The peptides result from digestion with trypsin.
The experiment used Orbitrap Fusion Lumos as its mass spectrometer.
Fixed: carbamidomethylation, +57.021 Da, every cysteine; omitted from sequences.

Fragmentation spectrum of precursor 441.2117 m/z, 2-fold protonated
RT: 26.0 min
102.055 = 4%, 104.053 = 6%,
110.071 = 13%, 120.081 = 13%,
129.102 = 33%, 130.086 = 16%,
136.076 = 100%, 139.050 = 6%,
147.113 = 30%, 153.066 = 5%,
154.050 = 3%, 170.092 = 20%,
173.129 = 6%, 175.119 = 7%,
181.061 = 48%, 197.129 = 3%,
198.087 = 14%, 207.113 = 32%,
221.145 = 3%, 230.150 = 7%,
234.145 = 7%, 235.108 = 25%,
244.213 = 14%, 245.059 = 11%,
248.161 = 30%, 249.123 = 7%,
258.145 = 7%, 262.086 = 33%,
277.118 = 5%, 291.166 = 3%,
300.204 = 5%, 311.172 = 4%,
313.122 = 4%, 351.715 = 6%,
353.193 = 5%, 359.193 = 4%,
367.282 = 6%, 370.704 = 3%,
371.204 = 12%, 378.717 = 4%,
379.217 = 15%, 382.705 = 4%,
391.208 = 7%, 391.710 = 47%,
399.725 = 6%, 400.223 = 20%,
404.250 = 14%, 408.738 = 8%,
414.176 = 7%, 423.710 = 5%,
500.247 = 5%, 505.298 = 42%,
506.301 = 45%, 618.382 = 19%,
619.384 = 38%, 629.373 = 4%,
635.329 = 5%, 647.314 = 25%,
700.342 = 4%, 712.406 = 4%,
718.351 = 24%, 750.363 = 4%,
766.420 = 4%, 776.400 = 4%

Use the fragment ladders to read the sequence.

With m/z 441.2117 and charge 2+, the precursor has a neutral mass of 880.409 Da.

In the y series, reading runs from the C-terminus and begins at water plus a proton (19.018):
y1 147.113: +128.095 = K
y2 234.145: +87.032 = S
y3 371.204: +137.059 = H
y4 500.247: +129.043 = E
y5 647.314: +147.067 = F
y6 718.351: +71.037 = A
Gap between the last y ion and the whole peptide (MH+): 163.07 = Y

matched_peptide = YAFEHSK; calculated_mass = 880.408 Da.

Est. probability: 99%
Identified fragments:
- 136.076: Imm-Y
- 129.102: y1-H2O
- 207.113: a2
- 147.113: y1
- 647.314: y5
- 235.108: b2
- 718.351: y6
- 130.086: y1-NH3
- 110.071: Imm-H
- 120.081: Imm-F
- 371.204: y3
- 414.176: int(FEH)
- 234.145: y2
- 353.193: y3-H2O
- 500.247: y4
- 102.055: Imm-E
- 700.342: y6-H2O